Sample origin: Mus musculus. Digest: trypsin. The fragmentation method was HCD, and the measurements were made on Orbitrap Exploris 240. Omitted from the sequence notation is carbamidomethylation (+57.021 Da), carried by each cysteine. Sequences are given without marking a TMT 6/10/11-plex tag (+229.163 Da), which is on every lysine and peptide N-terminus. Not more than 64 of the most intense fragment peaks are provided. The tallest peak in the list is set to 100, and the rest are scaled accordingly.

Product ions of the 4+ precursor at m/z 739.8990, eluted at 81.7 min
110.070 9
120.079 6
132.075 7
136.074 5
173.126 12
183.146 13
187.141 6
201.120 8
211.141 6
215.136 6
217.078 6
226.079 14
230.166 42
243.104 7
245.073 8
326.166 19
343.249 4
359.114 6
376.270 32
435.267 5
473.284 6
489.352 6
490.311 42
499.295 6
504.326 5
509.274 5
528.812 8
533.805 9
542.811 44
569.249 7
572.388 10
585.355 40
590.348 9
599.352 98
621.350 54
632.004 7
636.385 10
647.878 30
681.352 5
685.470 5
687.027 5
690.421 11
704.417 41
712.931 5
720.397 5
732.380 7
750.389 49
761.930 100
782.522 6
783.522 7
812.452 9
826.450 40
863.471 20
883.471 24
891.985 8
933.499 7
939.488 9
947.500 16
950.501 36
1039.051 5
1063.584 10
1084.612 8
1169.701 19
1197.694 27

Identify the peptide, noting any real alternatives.
LIRQEQSLPIDENQLSLEMNK
Match probability: 99%

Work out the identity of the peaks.
376.27: y1 | 490.31: y2 | 621.35: y3 | 750.39: y4 | 863.47: y5 | 950.50: y6 | 1063.58: y7 | 343.25: b1 | 435.27: b5^2 | 499.30: b6^2 | 1084.61: b7 | 542.81: b7^2 | 1197.69: b8 | 599.35: b8^2 | 647.88: b9^2 | 704.42: b10^2 | 761.93: b11^2 | 826.45: b12^2 | 883.47: b13^2 | 947.50: b14^2 | 473.28: y2-NH3 | 732.38: y4-H2O | 533.81: b7-H2O^2 | 590.35: b8-H2O^2 | 1039.05: b16-NH3^2 | 1169.70: a8 | 173.13: int SL-CO | 183.15: int LP-CO | 201.12: int SL | 211.14: int LP | 217.08: int DE-CO | 243.10: int NQ | 245.07: int DE | 326.17: int PID | 359.11: int DEN | 569.25: int PIDEN | 230.17: intact tag

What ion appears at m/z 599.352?
That peak, m/z 599.352, is b8^2: the first 8 residues (LIRQEQSL), charge 2+.

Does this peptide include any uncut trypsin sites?
1: after R3.